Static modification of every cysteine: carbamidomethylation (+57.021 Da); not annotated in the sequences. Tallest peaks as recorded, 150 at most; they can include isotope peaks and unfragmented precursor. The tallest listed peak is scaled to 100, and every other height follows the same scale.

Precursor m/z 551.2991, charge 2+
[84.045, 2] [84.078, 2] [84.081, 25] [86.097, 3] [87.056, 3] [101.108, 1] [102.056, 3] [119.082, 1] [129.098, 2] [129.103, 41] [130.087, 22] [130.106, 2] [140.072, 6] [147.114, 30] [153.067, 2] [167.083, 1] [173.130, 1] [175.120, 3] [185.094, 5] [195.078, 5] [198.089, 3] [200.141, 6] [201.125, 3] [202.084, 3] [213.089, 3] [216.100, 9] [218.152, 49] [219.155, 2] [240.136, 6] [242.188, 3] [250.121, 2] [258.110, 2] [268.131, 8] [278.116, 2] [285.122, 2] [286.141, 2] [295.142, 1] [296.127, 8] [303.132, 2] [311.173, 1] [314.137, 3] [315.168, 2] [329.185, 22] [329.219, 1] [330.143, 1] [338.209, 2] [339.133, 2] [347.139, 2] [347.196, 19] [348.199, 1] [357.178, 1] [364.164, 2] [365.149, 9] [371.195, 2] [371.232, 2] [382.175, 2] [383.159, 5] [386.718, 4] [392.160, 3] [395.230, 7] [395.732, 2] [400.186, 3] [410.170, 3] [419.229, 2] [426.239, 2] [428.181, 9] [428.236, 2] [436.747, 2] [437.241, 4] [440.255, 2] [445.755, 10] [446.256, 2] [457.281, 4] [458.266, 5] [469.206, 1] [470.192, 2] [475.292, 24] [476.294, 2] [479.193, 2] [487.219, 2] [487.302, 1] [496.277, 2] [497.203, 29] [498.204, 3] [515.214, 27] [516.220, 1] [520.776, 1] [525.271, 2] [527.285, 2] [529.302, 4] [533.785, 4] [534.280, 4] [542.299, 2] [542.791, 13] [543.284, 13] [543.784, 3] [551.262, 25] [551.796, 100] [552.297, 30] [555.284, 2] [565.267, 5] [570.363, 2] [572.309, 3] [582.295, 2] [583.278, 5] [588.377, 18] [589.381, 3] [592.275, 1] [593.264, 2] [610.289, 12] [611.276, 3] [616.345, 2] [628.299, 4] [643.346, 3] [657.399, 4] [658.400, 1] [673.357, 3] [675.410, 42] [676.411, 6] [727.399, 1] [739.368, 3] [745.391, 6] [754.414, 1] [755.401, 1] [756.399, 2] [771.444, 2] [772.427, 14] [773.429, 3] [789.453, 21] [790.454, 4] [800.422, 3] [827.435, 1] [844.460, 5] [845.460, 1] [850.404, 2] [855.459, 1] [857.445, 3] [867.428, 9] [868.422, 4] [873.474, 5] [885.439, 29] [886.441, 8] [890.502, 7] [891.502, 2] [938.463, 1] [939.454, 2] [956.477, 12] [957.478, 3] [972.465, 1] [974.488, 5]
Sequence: [Acetyl]-QAAKN[Deamidated]AKEAK
Reliability: strong
Not ruled out: [Acetyl]-QAAN[Deamidated]KAKEAK [very weak]
Calculated mass: 1100.5826 Da | Precursor mass error: +1.0 ppm | Matched intensity: 39% | Precursor neutral mass: 1100.584 Da | Stretches of unproven order: Q1-A3, K4-A6
Labelled peaks (first sequence): 84.045 E-18 immonium | 84.081 K-17 immonium | 101.108 K immonium | 102.056 E immonium | 129.103 y1-18 | 130.087 y1-17 | 130.106 y1-18 13C | 147.114 y1 | 200.141 y2-18 | 201.125 y2-17 | 218.152 y2 | 219.155 y2 13C | 295.142 b3-18 | 296.127 b3-17 | 315.168 internal-AKN[Deamidated] | 329.185 y3-18 | 347.196 y3 | 348.199 y3 13C | 386.718 y7-17^2 | 395.230 y7^2 | 395.732 y7^2 13C | 457.281 y4-18 | 458.266 y4-17 | 475.292 y4 | 476.294 y4 13C | 529.302 y5-17 | 542.299 prec-18^2 | 542.791 prec-17^2 | 543.284 prec-17^2 13C | 543.784 prec-17^2 13C2 | 610.289 b6-17 | 643.346 y6-18 | 771.444 y7-18 | 772.427 y7-17 | 773.429 y7-17 13C | 789.453 y7 | 790.454 y7 13C | 867.428 b8-17 | 868.422 b8-17 13C | 938.463 b9-17

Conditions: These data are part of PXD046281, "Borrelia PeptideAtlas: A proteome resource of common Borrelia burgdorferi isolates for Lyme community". The sample analysed here came from Borreliella burgdorferi. Sample conditions: run type: fraction series; strain: B31-5A4; extract: total proteome, high pH reversed-phase fractionation; fraction: fraction 6.